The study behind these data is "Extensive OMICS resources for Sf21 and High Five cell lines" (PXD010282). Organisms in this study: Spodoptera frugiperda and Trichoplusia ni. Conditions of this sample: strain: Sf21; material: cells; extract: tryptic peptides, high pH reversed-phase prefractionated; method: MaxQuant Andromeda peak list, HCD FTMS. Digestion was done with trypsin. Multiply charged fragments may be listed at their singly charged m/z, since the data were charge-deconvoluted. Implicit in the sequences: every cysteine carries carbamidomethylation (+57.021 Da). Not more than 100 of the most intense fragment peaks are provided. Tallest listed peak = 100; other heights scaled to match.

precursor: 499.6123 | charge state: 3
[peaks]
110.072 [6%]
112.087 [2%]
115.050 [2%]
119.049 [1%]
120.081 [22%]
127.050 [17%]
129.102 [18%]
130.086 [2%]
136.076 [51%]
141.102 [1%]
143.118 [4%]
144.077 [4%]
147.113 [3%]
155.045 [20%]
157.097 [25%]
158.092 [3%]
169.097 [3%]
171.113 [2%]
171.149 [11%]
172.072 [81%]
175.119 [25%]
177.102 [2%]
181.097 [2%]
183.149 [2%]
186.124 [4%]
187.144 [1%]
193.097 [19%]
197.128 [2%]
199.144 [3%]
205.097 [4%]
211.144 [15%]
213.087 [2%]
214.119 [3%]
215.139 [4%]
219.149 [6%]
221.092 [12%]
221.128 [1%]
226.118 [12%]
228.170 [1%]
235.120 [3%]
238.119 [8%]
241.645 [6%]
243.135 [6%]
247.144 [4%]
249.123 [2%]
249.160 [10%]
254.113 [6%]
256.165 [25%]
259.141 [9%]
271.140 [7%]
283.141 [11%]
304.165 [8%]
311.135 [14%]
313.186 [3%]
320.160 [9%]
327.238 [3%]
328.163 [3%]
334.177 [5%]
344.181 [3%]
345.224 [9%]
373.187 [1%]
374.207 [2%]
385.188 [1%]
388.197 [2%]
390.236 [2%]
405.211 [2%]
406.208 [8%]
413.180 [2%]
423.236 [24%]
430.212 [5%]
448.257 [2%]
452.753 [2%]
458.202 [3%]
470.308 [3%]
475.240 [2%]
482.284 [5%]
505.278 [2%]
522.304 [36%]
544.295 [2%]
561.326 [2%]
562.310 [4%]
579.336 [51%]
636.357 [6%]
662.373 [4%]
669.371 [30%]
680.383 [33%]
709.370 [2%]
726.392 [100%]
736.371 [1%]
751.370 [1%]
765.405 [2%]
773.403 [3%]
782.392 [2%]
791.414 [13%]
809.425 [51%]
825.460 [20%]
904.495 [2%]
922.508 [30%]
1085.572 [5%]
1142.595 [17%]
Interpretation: VGVVGYIETPHGLR
Match confidence: 0.99
Competing matches: none in contention
Modified residues: none
Molecular formula: C68H109N19O19
Precursor mass error: +0.2 ppm
Intensity explained: 39%
Precursor neutral mass: 1495.815 Da
Termini: one end was not made by the enzyme
Residues whose order the peaks leave open: V1-G2, G12-L13
Interpreted peaks: 175.12 y1, 345.22 y3, 482.28 y4, 241.65 y4²⁺, 579.34 y5, 680.38 y6, 809.43 y7, 922.51 y8, 1085.57 y9, 1142.60 y10, 157.10 b2, 256.17 b3, 158.09 y1-NH3, 562.31 y5-NH3, 662.37 y6-H2O, 791.41 y7-H2O, 904.50 y8-H2O, 452.75 y8-H2O²⁺, 129.10 a2, 228.17 a3, 313.19 int GVVG, 320.16 int VGY, 334.18 int GYI, 344.18 int IET, 110.07 imm(H), 112.09 imm(R-NH3), 136.08 imm(Y)